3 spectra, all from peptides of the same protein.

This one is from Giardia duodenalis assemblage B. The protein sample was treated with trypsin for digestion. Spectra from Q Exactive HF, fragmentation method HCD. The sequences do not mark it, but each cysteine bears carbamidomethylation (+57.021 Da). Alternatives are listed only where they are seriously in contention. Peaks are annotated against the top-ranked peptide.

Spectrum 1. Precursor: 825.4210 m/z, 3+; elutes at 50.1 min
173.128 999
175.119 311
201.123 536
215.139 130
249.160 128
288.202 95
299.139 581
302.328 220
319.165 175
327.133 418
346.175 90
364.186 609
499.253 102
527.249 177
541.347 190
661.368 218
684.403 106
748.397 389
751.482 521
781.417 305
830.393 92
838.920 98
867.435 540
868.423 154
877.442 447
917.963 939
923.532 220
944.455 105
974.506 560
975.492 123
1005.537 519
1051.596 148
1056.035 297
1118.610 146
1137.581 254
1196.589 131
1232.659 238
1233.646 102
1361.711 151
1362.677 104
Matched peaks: 173.13 a2, 175.12 y1, 201.12 b2, 215.14 IT internal, 299.14 YY-CO internal, 327.13 YY internal, 346.18 b3-H2O, 364.19 b3, 499.25 a4, 527.25 b4, 661.37 y5, 748.40 y6, 781.42 y13²⁺, 838.92 y14²⁺, 867.44 y15²⁺, 877.44 y7, 917.96 y16²⁺, 974.51 y17²⁺, 1005.54 y8, 1056.04 y18²⁺, 1118.61 y9, 1232.66 y10, 1361.71 y11
Candidates:
1. SIYYITGDSLENLKESPFLER | 0.99

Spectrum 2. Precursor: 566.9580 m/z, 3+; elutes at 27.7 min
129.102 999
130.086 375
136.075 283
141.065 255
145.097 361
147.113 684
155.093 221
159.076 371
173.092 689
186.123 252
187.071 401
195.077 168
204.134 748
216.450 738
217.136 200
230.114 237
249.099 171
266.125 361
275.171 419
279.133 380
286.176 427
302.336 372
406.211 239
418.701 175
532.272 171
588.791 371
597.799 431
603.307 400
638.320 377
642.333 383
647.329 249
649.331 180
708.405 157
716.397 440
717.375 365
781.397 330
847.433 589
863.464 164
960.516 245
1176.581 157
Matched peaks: 129.10 y1-H2O, 130.09 y1-NH3, 147.11 y1, 186.12 y2-H2O, 204.13 y2, 249.10 b2-NH3, 266.13 b2, 275.17 y3, 406.21 y4, 418.70 b7²⁺, 588.79 b11-H2O²⁺, 597.80 b11²⁺, 638.32 b12-H2O²⁺, 647.33 b12²⁺, 649.33 y7, 717.38 y14²⁺, 781.40 y15²⁺, 863.46 y9, 1176.58 b11-H2O
Candidates:
1. HQALRDDTLGSVMAGK | 0.99

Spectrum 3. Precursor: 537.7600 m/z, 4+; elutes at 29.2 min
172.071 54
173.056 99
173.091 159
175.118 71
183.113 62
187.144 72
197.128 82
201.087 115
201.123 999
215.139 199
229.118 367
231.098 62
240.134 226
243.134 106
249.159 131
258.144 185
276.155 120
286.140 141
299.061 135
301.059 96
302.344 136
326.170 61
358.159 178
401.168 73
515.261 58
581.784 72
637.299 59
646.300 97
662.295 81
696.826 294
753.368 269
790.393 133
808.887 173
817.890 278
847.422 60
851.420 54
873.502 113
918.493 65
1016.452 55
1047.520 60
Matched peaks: 173.06 b2, 258.14 a3, 276.16 y2, 286.14 b3, 358.16 DLE internal, 401.17 b4, 515.26 y8-H2O²⁺, 581.78 y9²⁺, 637.30 y10-H2O²⁺, 646.30 y10²⁺, 662.30 y5, 696.83 y11²⁺, 753.37 y12²⁺, 790.39 y6, 808.89 y13-H2O²⁺, 817.89 y13²⁺, 918.49 y7, 1047.52 y8
Candidates:
1. DGIDLELTEDEKKEQEEK | 0.99

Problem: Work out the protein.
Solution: Heat shock protein HSP 90-alpha (QR46_2446, A0A132NU17).

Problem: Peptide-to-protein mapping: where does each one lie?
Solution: SIYYITGDSLENLKESPFLER (144-164), DGIDLELTEDEKKEQEEK (201-218), HQALRDDTLGSVMAGK (271-286).

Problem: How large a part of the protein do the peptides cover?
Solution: 55 of 379 residues, which is 15%.